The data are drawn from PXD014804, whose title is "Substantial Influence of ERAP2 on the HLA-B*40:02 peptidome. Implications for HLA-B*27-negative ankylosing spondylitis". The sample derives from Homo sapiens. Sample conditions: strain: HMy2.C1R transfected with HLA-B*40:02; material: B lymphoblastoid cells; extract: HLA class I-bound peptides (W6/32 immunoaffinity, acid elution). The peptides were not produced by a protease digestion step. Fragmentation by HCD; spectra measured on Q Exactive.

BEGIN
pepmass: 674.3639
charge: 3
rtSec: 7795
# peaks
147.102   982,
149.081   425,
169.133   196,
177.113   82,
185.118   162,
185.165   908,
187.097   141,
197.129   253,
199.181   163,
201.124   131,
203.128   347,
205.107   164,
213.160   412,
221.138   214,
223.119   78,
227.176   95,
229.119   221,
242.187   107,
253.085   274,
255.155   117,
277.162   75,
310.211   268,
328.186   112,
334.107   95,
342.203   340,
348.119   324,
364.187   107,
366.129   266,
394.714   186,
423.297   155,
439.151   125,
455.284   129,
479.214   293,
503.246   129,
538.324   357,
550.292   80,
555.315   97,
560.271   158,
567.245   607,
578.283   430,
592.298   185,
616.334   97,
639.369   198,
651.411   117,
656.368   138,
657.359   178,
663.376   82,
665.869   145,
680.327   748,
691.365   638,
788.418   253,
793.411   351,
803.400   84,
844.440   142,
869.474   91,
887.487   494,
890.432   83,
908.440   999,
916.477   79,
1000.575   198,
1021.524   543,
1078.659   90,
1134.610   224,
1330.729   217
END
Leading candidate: IVDSYLPVILDIIKGEM(+15.99)S
Assignment confidence: probable, 90%
Elemental formula: C92H153N19O29S
Mass error: -5.1 ppm
Matched intensity: 76%
Backbone bonds with an ion: 13 of 17
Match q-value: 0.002
Observed mass: 2020.070 Da
Annotation: PV-28 internal at 169.133, a(2) at 185.165, PV internal at 197.129, IL-28 internal at 199.181, LD-28 internal at 201.124, b(2) at 213.160, IL internal at 227.176, LD internal at 229.119, IK internal at 242.187, y(2) at 253.085, LPV internal at 310.211, b(3) at 328.186, GEM(+15.99) internal at 334.107, ILD internal at 342.203, DSY-18 internal at 348.119, SYL internal at 364.187, DSY internal at 366.129, LPVI internal at 423.297, y(4) at 439.151, ILDI internal at 455.284, DSYL internal at 479.214, y(5)-64 at 503.246, PVILD internal at 538.324, b(5)-18 at 560.271, y(5) at 567.245, b(5) at 578.283, y(6)-64 at 616.334, PVILDI internal at 651.411, y(12)-17^2+ at 657.359, a(6) at 663.376, y(12)^2+ at 665.869, y(6) at 680.327, b(6) at 691.365, b(7) at 788.418, y(7) at 793.411, y(8)-64 at 844.440, b(8)-18 at 869.474, b(8) at 887.487, y(8)-18 at 890.432, y(8) at 908.440, b(9) at 1000.575, y(9) at 1021.524, y(10) at 1134.610, y(12) at 1330.729